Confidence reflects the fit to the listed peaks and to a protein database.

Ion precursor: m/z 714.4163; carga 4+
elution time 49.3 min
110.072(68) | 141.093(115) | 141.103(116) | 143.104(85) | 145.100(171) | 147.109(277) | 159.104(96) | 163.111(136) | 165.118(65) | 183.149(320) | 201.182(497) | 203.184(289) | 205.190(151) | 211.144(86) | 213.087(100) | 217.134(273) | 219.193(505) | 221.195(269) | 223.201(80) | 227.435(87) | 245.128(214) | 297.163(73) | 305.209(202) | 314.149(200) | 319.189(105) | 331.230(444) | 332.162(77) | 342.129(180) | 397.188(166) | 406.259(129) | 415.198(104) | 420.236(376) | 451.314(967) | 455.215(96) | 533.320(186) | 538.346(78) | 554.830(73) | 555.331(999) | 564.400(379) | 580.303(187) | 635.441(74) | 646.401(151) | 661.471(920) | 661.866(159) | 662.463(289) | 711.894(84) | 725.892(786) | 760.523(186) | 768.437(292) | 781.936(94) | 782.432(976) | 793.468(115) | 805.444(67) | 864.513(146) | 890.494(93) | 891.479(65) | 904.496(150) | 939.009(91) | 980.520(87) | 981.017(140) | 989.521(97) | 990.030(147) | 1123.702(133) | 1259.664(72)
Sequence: (+304.21)-TC(+71.04)PK(+304.21)PDELPFSTVVPLK(+304.21)
Chance of being right: 75%
Neutral mass: 2853.636 Da
Annotation: 183.149 int LP-CO, 211.144 int LP, 213.087 int PD, 217.134 int PF-CO, 245.128 int PF, 305.209 intact tag, 331.230 y3(2+), 342.129 int PDE, 406.259 b1, 451.314 y1, 455.215 int PDEL, 555.331 b4(2+), 564.400 y2, 580.303 b2, 646.401 y9(2+), 725.892 b7(2+), 760.523 y4, 782.432 b8(2+), 904.496 b10(2+), 939.009 b11-H2O(2+), 989.521 b12-H2O(2+), 990.030 b12-NH3(2+)

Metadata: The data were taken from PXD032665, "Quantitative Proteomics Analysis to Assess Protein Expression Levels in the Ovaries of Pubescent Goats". Sample origin: Capra hircus. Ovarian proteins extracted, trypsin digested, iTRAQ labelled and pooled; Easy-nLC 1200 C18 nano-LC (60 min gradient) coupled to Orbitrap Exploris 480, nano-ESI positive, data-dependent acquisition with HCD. Sample details: strain: Anhui white goat; material: ovary; itraq mix: prepubertal and pubertal ovaries. Proteolytic enzyme: trypsin.